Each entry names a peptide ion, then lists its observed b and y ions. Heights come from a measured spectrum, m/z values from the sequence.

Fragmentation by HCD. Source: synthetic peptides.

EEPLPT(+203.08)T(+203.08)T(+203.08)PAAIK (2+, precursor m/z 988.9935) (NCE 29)
- 259.092 (100) [b2]
- 356.145 (90) [b3]
- 499.324 (73) [y5]
- 469.229 (62) [b4]
- 803.451 (12) [y6]
- 260.197 (9) [y2]
- 147.113 (5) [y1]
- 331.234 (4) [y3]
- 754.883 (3) [y9²⁺]

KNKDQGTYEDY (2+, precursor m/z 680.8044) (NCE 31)
- 590.267 (100) [b10²⁺]
- 297.108 (68) [y2]
- 182.081 (65) [y1]
- 1064.501 (30) [b9]
- 486.267 (28) [b4]
- 371.240 (26) [b3]
- 532.754 (25) [b9²⁺]
- 935.458 (25) [b8]
- 772.395 (24) [b7]
- 243.145 (23) [b2]
- 614.326 (23) [b5]
- 1179.528 (19) [b10]
- 671.347 (15) [b6]
- 875.342 (15) [y7]
- 1232.507 (11) [y10]
- 1118.464 (8) [y9]
- 426.151 (7) [y3]
- 589.214 (6) [y4]
- 747.283 (6) [y6]
- 990.369 (6) [y8]

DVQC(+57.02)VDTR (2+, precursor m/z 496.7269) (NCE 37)
- 276.167 (100) [y2]
- 650.293 (89) [y5]
- 778.351 (53) [y6]
- 490.262 (48) [y4]
- 391.194 (46) [y3]
- 175.119 (25) [y1]
- 215.103 (25) [b2]
- 343.161 (6) [b3]
- 325.650 (2) [y5²⁺]
- 503.192 (2) [b4]

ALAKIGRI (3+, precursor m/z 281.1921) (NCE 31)
- 345.224 (100) [y3]
- 458.309 (97) [y4]
- 586.404 (20) [y5]
- 657.441 (16) [y6]
- 293.705 (6) [y5²⁺]
- 185.128 (5) [b2]
- 329.224 (4) [y6²⁺]
- 288.203 (2) [y2]
- 132.102 (1) [y1]

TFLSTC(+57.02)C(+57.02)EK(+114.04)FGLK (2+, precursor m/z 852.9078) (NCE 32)
- 249.123 (100) [b2]
- 1343.608 (61) [y10]
- 1256.576 (40) [y9]
- 1155.529 (34) [y8]
- 995.498 (28) [y7]
- 464.287 (21) [y4]
- 706.425 (20) [y5]
- 1456.692 (20) [y11]
- 317.218 (17) [y3]
- 835.467 (17) [y6]
- 628.792 (15) [y9²⁺]
- 147.113 (13) [y1]
- 362.207 (12) [b3]
- 672.308 (12) [y10²⁺]

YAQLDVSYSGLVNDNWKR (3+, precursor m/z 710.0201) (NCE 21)
- 883.447 (100) [y15²⁺]
- 826.905 (91) [y14²⁺]
- 947.476 (62) [y16²⁺]
- 719.857 (56) [y12²⁺]
- 363.166 (50) [b3]
- 235.108 (41) [b2]
- 769.392 (31) [y13²⁺]
- 982.995 (22) [y17²⁺]
- 476.250 (16) [b4]
- 676.341 (16) [y11²⁺]
- 591.277 (9) [b5]
- 594.810 (6) [y10²⁺]
- 690.346 (6) [b6]
- 551.294 (3) [y9²⁺]
- 832.406 (3) [y6]

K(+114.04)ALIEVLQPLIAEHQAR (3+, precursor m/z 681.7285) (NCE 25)
- 1034.574 (100) [y9]
- 517.791 (75) [y9²⁺]
- 865.502 (66) [y15²⁺]
- 808.960 (53) [y14²⁺]
- 768.461 (51) [b6]
- 752.418 (47) [y13²⁺]
- 1009.604 (37) [b8]
- 711.353 (36) [y6]
- 427.266 (32) [b3]
- 824.437 (31) [y7]
- 314.182 (29) [b2]
- 881.545 (22) [b7]
- 540.350 (21) [b4]
- 638.362 (19) [y11²⁺]
- 640.316 (16) [y5]
- 505.306 (15) [b8²⁺]
- 687.896 (14) [y12²⁺]
- 901.020 (14) [y16²⁺]
- 441.276 (12) [b7²⁺]
- 581.820 (12) [y10²⁺]
- 511.274 (11) [y4]
- 937.521 (11) [y8]
- 1162.633 (11) [y10]
- 553.832 (10) [b9²⁺]
- 175.119 (9) [y1]
- 384.734 (8) [b6²⁺]
- 412.722 (6) [y7²⁺]
- 356.180 (5) [y6²⁺]
- 610.374 (5) [b10²⁺]
- 1275.717 (5) [y11]

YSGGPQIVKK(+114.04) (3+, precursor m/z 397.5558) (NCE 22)
- 413.761 (100) [y6²⁺]
- 442.272 (63) [y7²⁺]
- 488.319 (62) [y3]
- 251.103 (49) [b2]
- 514.298 (49) [y9²⁺]
- 601.403 (44) [y4]
- 470.782 (37) [y8²⁺]
- 389.251 (33) [y2]
- 590.257 (24) [b6]
- 261.156 (17) [y1]
- 826.515 (14) [y6]
- 365.146 (12) [b4]
- 729.462 (8) [y5]
- 703.341 (6) [b7]
- 462.198 (5) [b5]
- 883.536 (3) [y7]
- 244.663 (2) [y3²⁺]

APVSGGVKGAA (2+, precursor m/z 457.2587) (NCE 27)
- 421.740 (100) [y10²⁺]
- 646.352 (88) [y8]
- 169.097 (50) [b2]
- 745.420 (40) [y9]
- 268.166 (28) [b3]
- 559.320 (28) [y7]
- 412.735 (15) [b10²⁺]
- 355.198 (12) [b4]
- 346.208 (9) [y4]
- 502.298 (8) [y6]
- 373.214 (5) [y9²⁺]
- 377.216 (5) [b9²⁺]
- 568.309 (4) [b7]
- 412.219 (3) [b5]
- 824.462 (3) [b10]
- 842.473 (3) [y10]
- 161.092 (2) [y2]
- 218.114 (2) [y3]
- 445.277 (2) [y5]
- 696.404 (2) [b8]
- 753.425 (2) [b9]

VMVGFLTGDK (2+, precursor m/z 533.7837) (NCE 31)
- 836.451 (100) [y8]
- 231.116 (68) [b2]
- 737.383 (66) [y7]
- 420.209 (20) [y4]
- 967.492 (17) [y9]
- 533.293 (14) [y5]
- 319.161 (10) [y3]
- 680.361 (10) [y6]
- 330.185 (3) [b3]
- 418.729 (3) [y8²⁺]
- 147.113 (2) [y1]
- 262.140 (2) [y2]
- 484.250 (2) [y9²⁺]

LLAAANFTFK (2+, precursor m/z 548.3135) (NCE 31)
- 869.452 (100) [y8]
- 227.175 (45) [b2]
- 798.414 (28) [y7]
- 727.377 (21) [y6]
- 298.213 (10) [b3]
- 395.229 (10) [y3]
- 982.536 (10) [y9]
- 656.340 (9) [y5]
- 542.297 (6) [y4]
- 294.181 (5) [y2]
- 147.113 (2) [y1]

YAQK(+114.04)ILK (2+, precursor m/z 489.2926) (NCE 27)
- 743.477 (100) [y5]
- 814.515 (71) [y6]
- 235.108 (48) [b2]
- 147.113 (47) [y1]
- 615.419 (40) [y4]
- 260.197 (24) [y2]
- 831.472 (23) [b6]
- 718.388 (19) [b5]
- 373.281 (16) [y3]
- 407.761 (16) [y6²⁺]
- 372.242 (13) [y5²⁺]
- 363.166 (10) [b3]
- 605.304 (9) [b4]

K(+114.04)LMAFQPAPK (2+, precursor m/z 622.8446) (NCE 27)
- 889.460 (100) [y8]
- 758.420 (44) [y7]
- 244.166 (27) [y2]
- 1002.544 (26) [y9]
- 412.255 (25) [y4]
- 356.229 (21) [b2]
- 487.270 (20) [b3]
- 687.382 (17) [y6]
- 1001.524 (16) [b8]
- 833.434 (15) [b6]
- 558.307 (9) [b4]
- 540.314 (7) [y5]
- 705.375 (7) [b5]
- 147.113 (5) [y1]